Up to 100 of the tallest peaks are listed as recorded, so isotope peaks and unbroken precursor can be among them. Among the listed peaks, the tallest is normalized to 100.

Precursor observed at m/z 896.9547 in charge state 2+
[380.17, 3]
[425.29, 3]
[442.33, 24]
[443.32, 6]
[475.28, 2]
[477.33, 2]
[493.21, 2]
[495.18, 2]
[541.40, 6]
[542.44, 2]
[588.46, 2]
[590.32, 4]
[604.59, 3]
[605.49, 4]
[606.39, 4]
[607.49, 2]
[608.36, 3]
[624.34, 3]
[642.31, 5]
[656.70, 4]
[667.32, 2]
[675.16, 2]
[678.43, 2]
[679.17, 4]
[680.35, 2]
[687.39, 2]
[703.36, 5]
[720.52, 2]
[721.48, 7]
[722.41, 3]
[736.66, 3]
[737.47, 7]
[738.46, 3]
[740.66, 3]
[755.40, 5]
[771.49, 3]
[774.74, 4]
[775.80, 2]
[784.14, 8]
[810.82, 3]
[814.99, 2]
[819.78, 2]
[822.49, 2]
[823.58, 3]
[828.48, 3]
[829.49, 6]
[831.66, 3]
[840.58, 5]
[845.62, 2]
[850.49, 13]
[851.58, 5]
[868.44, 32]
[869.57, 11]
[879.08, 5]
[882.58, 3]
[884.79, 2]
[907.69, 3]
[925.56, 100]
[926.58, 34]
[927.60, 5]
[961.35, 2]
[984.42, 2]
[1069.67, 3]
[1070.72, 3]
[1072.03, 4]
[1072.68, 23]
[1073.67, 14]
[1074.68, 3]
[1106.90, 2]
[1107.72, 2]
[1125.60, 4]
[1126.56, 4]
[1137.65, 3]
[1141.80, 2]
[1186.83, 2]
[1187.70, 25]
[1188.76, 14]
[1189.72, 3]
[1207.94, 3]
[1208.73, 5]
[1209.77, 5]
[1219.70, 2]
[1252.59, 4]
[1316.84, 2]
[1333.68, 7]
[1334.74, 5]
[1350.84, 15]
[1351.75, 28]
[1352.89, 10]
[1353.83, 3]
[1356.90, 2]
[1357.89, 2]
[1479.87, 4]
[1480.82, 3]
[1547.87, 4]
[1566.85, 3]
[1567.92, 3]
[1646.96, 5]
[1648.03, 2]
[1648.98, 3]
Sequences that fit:
  LLSEYDFPGDDVPVVK (high)
Modifications: none
Elemental formula: C83H125N17O27
Error: +1.0 ppm
Explained intensity: 65%
Bond coverage: 13 of 15
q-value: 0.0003
Protein: Elongation factor Tu (tuf, P33166)
Residues: 158-173
Taxon: Bacillus subtilis
Precursor neutral mass: 1791.895 Da
Termini: one end was not made by the enzyme
Order not shown by the fragments: P13-V14
Assigned peaks:
  925.56 y9
  926.58 y9 13C
  868.44 b7
  1351.75 b12
  1187.70 y11
  442.33 y4
  1072.68 y10
  1350.84 y12
  1188.76 y11 13C
  1073.67 y10 13C
  850.49 b7-H2O
  869.57 b7 13C
  1352.89 b12 13C
  721.48 b6
  541.40 y5
  703.36 b6-H2O
  851.58 b7-H2O 13C
  1646.96 b15
  1547.87 b14
  1252.59 b11
  1479.87 y13
  606.39 b5
  828.48 y8
  1567.92 y14 13C
  1566.85 y14
  771.49 y7
  1137.65 b10
  1480.82 y13 13C
  722.41 b6 13C
  1648.03 b15 13C
  588.46 b5-H2O
  542.44 y5 13C

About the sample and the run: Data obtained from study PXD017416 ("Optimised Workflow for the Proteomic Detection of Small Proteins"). The analysed material came from Bacillus subtilis subsp. subtilis str. 168. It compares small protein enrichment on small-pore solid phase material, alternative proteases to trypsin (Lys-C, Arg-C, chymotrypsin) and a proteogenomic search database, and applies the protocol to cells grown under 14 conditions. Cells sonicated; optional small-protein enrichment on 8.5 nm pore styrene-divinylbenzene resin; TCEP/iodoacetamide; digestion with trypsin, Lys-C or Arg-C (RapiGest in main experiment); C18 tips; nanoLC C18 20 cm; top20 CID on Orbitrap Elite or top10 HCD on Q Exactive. Sample conditions: strain: 168 trp+; material: cells (intracellular proteins); extract: Arg-C digest; method: LTQ Orbitrap Elite, CID. Digestion was done with trypsin. Ion dissociation was performed by CID. Low-resolution MS/MS; allow 0.5 m/z on fragment masses.